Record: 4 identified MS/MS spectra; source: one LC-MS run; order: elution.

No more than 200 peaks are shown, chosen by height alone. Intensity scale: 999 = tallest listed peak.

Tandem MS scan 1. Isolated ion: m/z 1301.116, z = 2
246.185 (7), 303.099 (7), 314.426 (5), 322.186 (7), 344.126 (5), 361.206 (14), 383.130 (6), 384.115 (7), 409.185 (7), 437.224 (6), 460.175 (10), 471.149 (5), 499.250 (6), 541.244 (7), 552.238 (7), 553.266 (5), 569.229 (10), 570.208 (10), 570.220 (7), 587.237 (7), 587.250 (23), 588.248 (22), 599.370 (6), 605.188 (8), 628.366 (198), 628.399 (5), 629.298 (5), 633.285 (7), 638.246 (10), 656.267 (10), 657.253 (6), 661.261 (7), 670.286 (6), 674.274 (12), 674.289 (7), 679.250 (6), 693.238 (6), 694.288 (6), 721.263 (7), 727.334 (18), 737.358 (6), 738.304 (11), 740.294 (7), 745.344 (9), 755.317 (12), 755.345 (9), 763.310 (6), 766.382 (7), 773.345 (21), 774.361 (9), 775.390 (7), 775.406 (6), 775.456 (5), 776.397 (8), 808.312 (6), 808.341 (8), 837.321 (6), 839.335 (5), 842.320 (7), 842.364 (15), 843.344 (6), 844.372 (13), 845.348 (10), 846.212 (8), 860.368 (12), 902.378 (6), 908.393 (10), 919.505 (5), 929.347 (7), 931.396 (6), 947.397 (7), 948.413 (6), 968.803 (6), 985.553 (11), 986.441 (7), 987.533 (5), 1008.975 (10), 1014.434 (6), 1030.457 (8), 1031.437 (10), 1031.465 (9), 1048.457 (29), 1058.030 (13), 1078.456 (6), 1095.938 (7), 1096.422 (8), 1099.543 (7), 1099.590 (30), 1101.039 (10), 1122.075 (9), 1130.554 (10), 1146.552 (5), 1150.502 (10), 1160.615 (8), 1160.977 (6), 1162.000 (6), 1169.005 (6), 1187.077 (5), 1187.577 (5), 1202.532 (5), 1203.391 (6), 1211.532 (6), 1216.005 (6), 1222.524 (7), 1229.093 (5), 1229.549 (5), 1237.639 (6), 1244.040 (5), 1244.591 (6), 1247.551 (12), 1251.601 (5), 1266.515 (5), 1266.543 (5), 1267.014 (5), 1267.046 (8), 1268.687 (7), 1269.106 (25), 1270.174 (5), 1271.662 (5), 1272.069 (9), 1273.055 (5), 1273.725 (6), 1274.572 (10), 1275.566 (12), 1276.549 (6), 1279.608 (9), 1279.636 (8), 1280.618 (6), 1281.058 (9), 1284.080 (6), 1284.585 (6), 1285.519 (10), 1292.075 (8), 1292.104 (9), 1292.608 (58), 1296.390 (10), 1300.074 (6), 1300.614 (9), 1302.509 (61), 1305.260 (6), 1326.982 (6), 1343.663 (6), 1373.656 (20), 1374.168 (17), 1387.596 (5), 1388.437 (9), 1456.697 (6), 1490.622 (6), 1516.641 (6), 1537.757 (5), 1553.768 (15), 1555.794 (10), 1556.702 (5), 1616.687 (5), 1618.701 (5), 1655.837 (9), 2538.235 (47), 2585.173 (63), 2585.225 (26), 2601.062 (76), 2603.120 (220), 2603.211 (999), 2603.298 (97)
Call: NNDGSVSVSSTPNQDNPLM[+15.9949]PVADVK (highly likely)
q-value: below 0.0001
Neutral mass: 2600.217 Da
Fragment matches:
| m/z | ion |
|---|---|
| 628.366 | y6 |
| 1292.608 | precursor-17^2+ |
| 1099.590 | y10 |
| 1048.457 | b11 |
| 1269.106 | precursor-64^2+ |
| 587.250 | b6 |
| 773.345 | b8 |
| 1553.768 | y14 |
| 842.364 | b9-18 |
| 361.206 | y3 |
| 674.274 | b7 |
| 860.368 | b9 |
| 985.553 | y9 |
| 1031.437 | b11-17 |
| 569.229 | b6-18 |
| 656.267 | b7-18 |
| 1101.039 | y21^2+ |
| 1031.465 | b11-18 M+1 |
| 755.345 | b8-18 |
| 1292.104 | precursor-18^2+ |
| 1030.457 | b11-18 |
| 384.115 | b4-17 |
| 947.397 | b10 |
| 246.185 | y2 |
| 570.220 | b6-17 |
| 843.344 | b9-17 |
| 775.406 | y7 |
| 657.253 | b7-17 |
| 383.130 | b4-18 |
| 1456.697 | y13 |
| 471.149 | b5-17 |
| 1616.687 | b16 |
| 1387.596 | b14 |
| 344.126 | b3 |
| 1187.077 | y23^2+ |
| 1187.577 | y23^2+ M+1 |

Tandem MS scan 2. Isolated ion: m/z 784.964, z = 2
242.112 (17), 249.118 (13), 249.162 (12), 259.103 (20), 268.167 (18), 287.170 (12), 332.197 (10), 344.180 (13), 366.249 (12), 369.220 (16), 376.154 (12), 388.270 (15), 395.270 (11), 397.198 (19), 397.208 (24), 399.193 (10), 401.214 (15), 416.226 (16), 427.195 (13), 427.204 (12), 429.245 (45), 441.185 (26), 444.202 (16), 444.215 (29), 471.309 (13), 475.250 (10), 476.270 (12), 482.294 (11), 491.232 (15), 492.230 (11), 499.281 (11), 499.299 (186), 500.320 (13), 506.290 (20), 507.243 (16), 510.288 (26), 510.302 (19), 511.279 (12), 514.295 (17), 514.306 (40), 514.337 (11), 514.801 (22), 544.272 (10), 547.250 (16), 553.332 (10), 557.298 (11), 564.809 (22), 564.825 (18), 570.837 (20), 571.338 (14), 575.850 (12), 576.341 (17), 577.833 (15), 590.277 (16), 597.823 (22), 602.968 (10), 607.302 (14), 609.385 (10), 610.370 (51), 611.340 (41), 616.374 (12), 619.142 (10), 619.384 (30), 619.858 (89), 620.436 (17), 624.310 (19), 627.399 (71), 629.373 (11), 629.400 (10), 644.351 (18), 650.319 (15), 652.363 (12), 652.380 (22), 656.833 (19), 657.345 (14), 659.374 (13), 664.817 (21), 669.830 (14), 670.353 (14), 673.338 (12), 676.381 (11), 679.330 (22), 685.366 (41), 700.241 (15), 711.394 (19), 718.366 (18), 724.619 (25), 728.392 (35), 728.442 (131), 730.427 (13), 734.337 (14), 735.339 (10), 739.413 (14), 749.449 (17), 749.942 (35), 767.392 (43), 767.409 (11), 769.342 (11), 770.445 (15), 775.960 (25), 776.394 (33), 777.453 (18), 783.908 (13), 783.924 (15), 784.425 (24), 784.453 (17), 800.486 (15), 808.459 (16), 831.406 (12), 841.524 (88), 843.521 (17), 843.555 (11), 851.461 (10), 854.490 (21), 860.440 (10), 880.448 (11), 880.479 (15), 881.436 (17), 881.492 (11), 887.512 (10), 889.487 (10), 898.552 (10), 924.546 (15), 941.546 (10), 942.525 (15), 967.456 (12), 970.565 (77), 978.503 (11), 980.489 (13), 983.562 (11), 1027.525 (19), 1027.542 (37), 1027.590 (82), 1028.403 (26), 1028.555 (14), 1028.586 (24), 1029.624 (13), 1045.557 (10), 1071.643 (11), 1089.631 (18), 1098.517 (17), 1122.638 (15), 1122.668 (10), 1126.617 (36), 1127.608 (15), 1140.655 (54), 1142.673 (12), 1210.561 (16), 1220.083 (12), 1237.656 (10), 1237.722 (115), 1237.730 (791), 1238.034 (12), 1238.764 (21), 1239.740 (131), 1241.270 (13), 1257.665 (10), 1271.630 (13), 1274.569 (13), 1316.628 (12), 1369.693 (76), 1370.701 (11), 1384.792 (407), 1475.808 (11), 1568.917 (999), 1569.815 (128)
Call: ALFPIGELTKPQVR (almost certain)
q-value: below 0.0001
Species: Chryseobacterium nematophagum
Neutral mass: 1567.913 Da
Fragment matches:
| m/z | ion |
|---|---|
| 1568.917 | precursor |
| 1237.730 | y11 |
| 1384.792 | y12 |
| 499.299 | y4 |
| 728.442 | y6 |
| 841.524 | y7 |
| 1027.590 | y9 |
| 970.565 | y8 |
| 627.399 | y5 |
| 1140.655 | y10 |
| 610.370 | y5-17 |
| 429.245 | b4 |
| 611.340 | internal-PIGELT |
| 728.392 | b7 |
| 510.288 | internal-PIGEL |
| 775.960 | precursor-18^2+ |
| 1028.586 | y9 M+1 |
| 397.208 | internal-PIGE |
| 570.837 | y10^2+ |
| 268.167 | internal-PIG |
| 514.295 | y9^2+ |
| 749.449 | y13^2+ |
| 942.525 | b9 |
| 571.338 | y10^2+ M+1 |
| 344.180 | internal-ELT |
| 332.197 | b3 |
| 1122.668 | y10-18 |

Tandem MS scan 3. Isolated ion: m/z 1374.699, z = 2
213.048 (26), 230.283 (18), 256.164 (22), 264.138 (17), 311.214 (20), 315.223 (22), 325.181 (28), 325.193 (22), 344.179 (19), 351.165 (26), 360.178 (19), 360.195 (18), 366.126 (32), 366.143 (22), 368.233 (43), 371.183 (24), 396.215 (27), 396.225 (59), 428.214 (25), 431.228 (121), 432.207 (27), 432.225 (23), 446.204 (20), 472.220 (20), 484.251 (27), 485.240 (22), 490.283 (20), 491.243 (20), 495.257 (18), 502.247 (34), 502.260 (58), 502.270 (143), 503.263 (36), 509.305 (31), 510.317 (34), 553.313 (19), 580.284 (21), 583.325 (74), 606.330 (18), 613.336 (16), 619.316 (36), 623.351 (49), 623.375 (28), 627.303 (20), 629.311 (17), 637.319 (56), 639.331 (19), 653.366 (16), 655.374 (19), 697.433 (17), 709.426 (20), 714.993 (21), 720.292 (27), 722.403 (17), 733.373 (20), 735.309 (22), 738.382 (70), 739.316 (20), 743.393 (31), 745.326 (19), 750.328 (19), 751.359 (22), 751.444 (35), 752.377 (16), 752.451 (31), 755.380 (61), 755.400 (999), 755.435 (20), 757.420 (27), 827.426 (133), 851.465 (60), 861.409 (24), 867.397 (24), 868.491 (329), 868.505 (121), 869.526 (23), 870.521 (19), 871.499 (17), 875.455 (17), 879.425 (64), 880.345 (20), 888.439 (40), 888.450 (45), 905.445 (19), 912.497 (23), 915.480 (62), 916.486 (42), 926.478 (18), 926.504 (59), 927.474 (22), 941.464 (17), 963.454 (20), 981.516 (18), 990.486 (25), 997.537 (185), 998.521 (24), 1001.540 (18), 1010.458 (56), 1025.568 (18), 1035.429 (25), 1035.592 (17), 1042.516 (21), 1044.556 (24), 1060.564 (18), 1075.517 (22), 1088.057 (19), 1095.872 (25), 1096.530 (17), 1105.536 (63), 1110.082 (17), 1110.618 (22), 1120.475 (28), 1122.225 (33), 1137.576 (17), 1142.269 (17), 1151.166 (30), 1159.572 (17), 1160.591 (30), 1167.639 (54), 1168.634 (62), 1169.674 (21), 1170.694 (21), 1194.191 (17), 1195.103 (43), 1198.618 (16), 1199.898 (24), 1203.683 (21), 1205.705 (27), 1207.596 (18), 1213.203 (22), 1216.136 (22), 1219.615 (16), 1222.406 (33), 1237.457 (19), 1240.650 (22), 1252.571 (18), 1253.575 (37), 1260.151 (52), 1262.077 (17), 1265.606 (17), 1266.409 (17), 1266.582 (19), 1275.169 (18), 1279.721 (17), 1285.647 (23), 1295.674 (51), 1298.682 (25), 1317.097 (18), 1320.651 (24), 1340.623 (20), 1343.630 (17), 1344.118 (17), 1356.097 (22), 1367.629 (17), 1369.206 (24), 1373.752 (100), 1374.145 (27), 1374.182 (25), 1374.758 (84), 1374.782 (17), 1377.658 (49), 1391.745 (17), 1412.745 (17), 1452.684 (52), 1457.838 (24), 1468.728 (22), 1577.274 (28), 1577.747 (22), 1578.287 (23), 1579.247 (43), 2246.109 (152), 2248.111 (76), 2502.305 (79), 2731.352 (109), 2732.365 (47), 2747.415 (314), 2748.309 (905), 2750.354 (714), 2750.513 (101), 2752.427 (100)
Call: VSYVSTGGGAMLESLEGLELPGVAAINN (highly likely)
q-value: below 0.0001
Species: Chryseobacterium nematophagum
Neutral mass: 2747.383 Da
Fragment matches:
| m/z | ion |
|---|---|
| 755.400 | y8 |
| 868.491 | y9 |
| 997.537 | y10 |
| 431.228 | y4 |
| 2502.305 | b26 |
| 738.382 | y8-17 |
| 879.425 | b10 |
| 1105.536 | b12-18 |
| 1168.634 | y12 M+1 |
| 851.465 | y9-17 |
| 396.225 | internal-PGVAA |
| 502.260 | y5 |
| 1010.458 | b11 |
| 637.319 | b6 |
| 1167.639 | y12 |
| 1452.684 | b15 |
| 503.263 | y5 M+1 |
| 619.316 | b6-18 |
| 861.409 | b10-18 |
| 256.164 | internal-AAI |
| 751.359 | b8 |
| 1110.618 | y11 |
| 485.240 | y5-17 |
| 1252.571 | b13 |
| 360.195 | y3 |
| 1391.745 | y14-18 |

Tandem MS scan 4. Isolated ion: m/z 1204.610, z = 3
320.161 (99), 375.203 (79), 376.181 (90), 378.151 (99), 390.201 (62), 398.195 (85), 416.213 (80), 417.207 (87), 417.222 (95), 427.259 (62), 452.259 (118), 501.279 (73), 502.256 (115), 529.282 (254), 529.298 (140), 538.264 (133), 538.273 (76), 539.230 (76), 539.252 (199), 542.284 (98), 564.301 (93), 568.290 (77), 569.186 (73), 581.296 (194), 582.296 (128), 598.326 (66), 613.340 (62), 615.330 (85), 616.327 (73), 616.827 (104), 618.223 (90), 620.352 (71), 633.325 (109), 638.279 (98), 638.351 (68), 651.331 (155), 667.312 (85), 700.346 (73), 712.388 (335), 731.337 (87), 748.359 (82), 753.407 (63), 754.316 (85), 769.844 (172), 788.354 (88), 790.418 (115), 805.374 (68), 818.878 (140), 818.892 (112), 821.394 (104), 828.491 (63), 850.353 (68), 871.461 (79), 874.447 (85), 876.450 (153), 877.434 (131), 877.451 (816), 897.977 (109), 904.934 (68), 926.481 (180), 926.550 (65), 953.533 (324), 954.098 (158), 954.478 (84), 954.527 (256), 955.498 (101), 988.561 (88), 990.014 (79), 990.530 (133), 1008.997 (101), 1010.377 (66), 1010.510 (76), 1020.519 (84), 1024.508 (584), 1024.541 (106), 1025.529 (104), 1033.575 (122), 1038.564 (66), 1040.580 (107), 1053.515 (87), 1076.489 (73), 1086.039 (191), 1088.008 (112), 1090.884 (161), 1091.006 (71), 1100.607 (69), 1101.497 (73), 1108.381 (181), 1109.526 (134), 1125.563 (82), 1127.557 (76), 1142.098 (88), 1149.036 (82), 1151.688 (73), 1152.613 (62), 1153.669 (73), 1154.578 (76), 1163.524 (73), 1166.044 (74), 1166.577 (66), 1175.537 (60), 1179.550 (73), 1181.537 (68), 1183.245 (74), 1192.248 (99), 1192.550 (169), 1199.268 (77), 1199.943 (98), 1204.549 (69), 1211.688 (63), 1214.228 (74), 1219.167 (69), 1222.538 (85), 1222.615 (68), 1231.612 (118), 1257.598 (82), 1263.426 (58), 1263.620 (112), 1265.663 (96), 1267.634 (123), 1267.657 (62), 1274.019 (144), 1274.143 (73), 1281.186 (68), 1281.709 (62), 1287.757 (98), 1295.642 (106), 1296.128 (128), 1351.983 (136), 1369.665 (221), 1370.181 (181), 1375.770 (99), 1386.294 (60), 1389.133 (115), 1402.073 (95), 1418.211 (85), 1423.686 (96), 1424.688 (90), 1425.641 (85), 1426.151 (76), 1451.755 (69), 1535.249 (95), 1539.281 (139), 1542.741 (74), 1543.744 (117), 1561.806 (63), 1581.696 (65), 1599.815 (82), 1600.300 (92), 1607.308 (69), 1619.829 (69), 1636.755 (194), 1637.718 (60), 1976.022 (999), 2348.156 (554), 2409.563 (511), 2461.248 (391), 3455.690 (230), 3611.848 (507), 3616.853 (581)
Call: TNTVISTGDYEQIDVPSTIAELLQFPLQYGNGK (highly likely)
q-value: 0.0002
Species: Chryseobacterium nematophagum
Neutral mass: 3610.808 Da
Fragment matches:
| m/z | ion |
|---|---|
| 1976.022 | y18 |
| 2348.156 | b22 |
| 2461.248 | b23 |
| 1636.755 | b15 |
| 876.450 | y8 |
| 529.298 | b5 |
| 538.264 | y5 |
| 416.213 | b4 |
| 375.203 | y4 |
| 700.346 | b7-17 |
| 1163.524 | b11-18 |
| 1181.537 | b11 |
| 598.326 | b6-18 |
| 390.201 | y7^2+ |

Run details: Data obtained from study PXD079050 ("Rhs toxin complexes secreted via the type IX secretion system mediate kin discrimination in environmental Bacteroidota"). The sample comes from Chryseobacterium nematophagum. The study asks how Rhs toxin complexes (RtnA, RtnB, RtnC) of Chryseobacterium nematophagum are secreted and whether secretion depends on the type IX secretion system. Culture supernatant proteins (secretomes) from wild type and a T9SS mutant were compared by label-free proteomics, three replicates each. Recorded for this sample: material: culture supernatant (secreted proteins); time: overnight culture; extract: TCA precipitation. Digest: trypsin. The spectra were recorded on timsTOF HT.